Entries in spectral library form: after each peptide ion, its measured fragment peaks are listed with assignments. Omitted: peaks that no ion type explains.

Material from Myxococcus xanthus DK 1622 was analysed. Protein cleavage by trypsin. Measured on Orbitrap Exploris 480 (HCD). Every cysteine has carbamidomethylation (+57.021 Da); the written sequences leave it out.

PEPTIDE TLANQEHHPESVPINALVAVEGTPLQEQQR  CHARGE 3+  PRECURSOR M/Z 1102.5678
869.931=1000 (b16²⁺)
1056.545=974 (y9)
898.474=970 (y7)
926.473=837 (b17²⁺)
1011.526=805 (b19²⁺)
976.006=796 (b18²⁺)
1185.587=796 (y10)
1355.694=678 (y12)
1343.637=496 (b12)
1284.656=479 (y11)
1454.763=301 (y13)
1061.064=289 (b20²⁺)
1125.588=278 (b21²⁺)
999.523=255 (y8)
834.411=212 (b15²⁺)
1325.628=144 (b12-H2O)
931.441=142 (b8)
396.224=139 (internal PINA)
672.320=116 (b12²⁺)
1096.905=111 (parent-H2O³⁺ isotope)
608.378=109 (internal PINALV)
777.390=108 (b14²⁺)
1204.618=105 (b23²⁺)
1195.619=103 (b23-H2O²⁺)
509.310=102 (internal PINAL)
560.281=97 (y4)
1003.015=96 (b19-NH3²⁺)
917.971=95 (b17-H2O²⁺ isotope)
663.314=95 (b12-H2O²⁺)
1167.587=93 (y10-H2O)
688.340=93 (y5)
1567.838=89 (y14)
967.497=86 (b18-NH3²⁺)
1038.538=83 (y9-H2O)
325.187=80 (internal PIN)
431.236=69 (y3)
1337.687=66 (y12-H2O)
449.741=64 (y7²⁺)
1154.099=60 (b22²⁺)
967.004=57 (b18-H2O²⁺)
861.416=57 (b16-NH3²⁺)
1553.771=56 (b14)
917.467=51 (b17-H2O²⁺)
1851.942=48 (b17)
720.848=46 (b13²⁺)
1002.527=42 (b19-H2O²⁺)
1096.565=39 (parent-H2O³⁺)
1436.764=39 (y13-H2O)
303.178=38 (y2)
622.792=38 (b11²⁺)
ID confidence: 99%

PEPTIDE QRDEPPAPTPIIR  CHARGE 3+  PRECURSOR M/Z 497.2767
696.441=1000 (y6)
313.649=678 (b5²⁺)
794.381=535 (b7)
626.291=497 (b5)
529.237=341 (b4)
362.175=333 (b6²⁺)
766.385=219 (a7)
678.432=218 (y6-H2O)
304.643=200 (b5-H2O²⁺)
348.725=192 (y6²⁺)
599.390=133 (y5)
397.695=106 (b7²⁺)
864.539=89 (y8)
609.264=64 (b5-NH3)
400.191=48 (b3)
776.377=48 (b7-H2O)
501.242=40 (a4)
401.289=40 (y3)
265.123=37 (b4²⁺)
288.204=35 (y2)
271.177=33 (y2-NH3)
512.215=30 (b4-NH3)
511.232=28 (b4-H2O)
353.170=27 (b6-H2O²⁺)
339.718=26 (y6-H2O²⁺)
388.689=25 (b7-H2O²⁺)
266.151=24 (internal PPA)
446.217=23 (b8²⁺)
ID confidence: 99%